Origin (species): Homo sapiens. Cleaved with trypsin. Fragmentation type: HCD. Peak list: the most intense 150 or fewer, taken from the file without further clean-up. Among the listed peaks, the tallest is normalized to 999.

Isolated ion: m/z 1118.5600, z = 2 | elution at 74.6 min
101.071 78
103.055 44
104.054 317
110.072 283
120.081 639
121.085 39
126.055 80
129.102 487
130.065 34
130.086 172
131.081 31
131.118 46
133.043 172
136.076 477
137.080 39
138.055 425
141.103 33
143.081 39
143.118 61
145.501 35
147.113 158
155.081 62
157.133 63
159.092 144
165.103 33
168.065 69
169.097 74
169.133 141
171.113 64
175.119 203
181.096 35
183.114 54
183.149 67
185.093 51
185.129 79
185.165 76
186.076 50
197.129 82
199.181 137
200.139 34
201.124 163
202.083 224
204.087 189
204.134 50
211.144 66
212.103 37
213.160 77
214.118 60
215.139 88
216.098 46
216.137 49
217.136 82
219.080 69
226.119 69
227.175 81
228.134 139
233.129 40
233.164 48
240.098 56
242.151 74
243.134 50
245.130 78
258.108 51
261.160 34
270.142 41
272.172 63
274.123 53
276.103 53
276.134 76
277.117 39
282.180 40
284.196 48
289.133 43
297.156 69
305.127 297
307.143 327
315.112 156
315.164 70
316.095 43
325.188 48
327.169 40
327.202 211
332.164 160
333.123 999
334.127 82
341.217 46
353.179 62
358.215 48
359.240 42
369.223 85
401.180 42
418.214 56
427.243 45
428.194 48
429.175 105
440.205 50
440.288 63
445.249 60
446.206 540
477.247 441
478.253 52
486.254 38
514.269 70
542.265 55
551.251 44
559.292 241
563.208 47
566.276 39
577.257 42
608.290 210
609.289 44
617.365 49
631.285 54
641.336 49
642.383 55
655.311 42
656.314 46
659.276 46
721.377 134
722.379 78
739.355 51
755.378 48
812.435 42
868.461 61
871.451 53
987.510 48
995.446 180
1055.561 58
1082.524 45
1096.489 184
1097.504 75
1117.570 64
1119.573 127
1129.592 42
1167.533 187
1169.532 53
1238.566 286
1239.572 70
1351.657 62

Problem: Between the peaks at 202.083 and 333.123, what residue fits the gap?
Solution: Subtraction gives 131.040, which matches the residue mass of methionine (M) (131.040).

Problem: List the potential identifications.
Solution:
  NSMLIVNLLAATGGC[+57.0215]LMGLC[+57.0215]K, probability 0.90

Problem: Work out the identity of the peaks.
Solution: 147.113 y(1), 307.143 y(2), 477.247 y(4), 608.290 y(5), 721.377 y(6), 995.446 y(9), 1096.489 y(10), 1167.533 y(11), 1238.566 y(12), 1351.657 y(13), 202.083 b(2), 333.123 b(3), 446.206 b(4), 559.292 b(5), 129.102 y(1)-H2O, 130.086 y(1)-NH3, 289.133 y(2)-H2O, 315.112 b(3)-H2O, 316.095 b(3)-NH3, 428.194 b(4)-H2O, 429.175 b(4)-NH3, 542.265 b(5)-NH3, 641.336 b(6)-NH3, 755.378 b(7)-NH3, 868.461 b(8)-NH3, 305.127 a(3), 418.214 a(4), 143.081 int(AA), 143.118 int(GL-CO), 157.133 int(LA-CO), 171.113 int(GL), 185.129 int(LA), 185.165 int(IV-CO), 199.181 int(LI-CO), 200.139 int(NL-CO), 213.160 int(IV), 214.118 int(VN), 216.098 int(TGG), 217.136 int(ML-CO), 219.080 int(SM), 227.175 int(LI), 228.134 int(NL), 245.130 int(ML), 274.123 int(C[+57.0215]L), 327.202 int(IVN), 332.164 int(SML), 341.217 int(NLL), 358.215 int(MLI), 440.288 int(LIVN), 445.249 int(SMLI), 104.054 immonium M, 133.043 immonium C(cam), 334.127 b(3) isotope, 478.253 y(4) isotope, 609.289 y(5) isotope, 722.379 y(6) isotope, 1239.572 y(12) isotope